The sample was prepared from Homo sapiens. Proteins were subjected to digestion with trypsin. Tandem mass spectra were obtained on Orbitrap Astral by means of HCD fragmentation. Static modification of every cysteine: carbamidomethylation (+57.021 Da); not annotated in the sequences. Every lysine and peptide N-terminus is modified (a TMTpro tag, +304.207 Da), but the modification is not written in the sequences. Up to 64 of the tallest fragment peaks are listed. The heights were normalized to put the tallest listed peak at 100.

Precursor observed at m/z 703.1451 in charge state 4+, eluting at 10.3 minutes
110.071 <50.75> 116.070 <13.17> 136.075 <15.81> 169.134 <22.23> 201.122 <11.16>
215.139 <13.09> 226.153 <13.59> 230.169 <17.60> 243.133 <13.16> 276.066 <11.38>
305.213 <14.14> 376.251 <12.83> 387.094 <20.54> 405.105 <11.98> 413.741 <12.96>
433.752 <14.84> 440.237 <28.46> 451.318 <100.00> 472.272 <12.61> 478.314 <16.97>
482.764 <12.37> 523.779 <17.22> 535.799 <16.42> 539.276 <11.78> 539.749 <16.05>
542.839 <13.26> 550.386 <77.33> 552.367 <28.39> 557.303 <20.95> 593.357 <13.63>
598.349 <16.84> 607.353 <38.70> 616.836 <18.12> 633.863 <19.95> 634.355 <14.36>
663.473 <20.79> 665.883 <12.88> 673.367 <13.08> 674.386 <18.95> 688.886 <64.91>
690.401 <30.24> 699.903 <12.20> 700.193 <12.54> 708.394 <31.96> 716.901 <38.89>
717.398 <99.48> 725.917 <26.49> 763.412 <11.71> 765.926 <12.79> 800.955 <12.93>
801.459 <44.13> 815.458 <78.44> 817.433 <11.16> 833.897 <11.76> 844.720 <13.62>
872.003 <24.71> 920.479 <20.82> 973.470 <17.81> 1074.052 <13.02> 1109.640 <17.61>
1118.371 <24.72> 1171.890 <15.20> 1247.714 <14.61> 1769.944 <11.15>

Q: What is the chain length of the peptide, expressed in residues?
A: Residue count: 16.

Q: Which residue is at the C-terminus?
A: Lysine (K).

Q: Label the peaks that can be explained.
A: y1 451.318, b7^2 717.398, b9^2 815.458, y2 550.386, b6^2 688.886, b5^2 607.353, b7-H2O^2 708.394, b10^2 872.003, y3 663.473, ECD-H2O internal 387.094, b3^2 478.314, b5-H2O^2 598.349, imm. Y 136.075, cleaved tag 305.213, b4^2 542.839, IE internal 243.133, IE-CO internal 215.139, b13^2 1074.052, b1 376.251, b8^2 765.926, ECD internal 405.105, CD internal 276.066

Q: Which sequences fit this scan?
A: AKFEEYGPVIECDIVK (0.99)

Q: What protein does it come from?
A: RNA-binding protein 4B (RBM4B, Q9BQ04), residues 96 to 111 (shared; other genes: 1).

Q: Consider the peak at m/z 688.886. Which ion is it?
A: m/z 688.886 is b6^2: the first 6 residues (AKFEEY), charge 2+.

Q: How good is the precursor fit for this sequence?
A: Taking 703.1461 as the calculated m/z, the error equals -1.4 ppm.

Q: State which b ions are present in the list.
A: b1, b3, b4, b5, b6, b7, b8, b9, b10 and b13.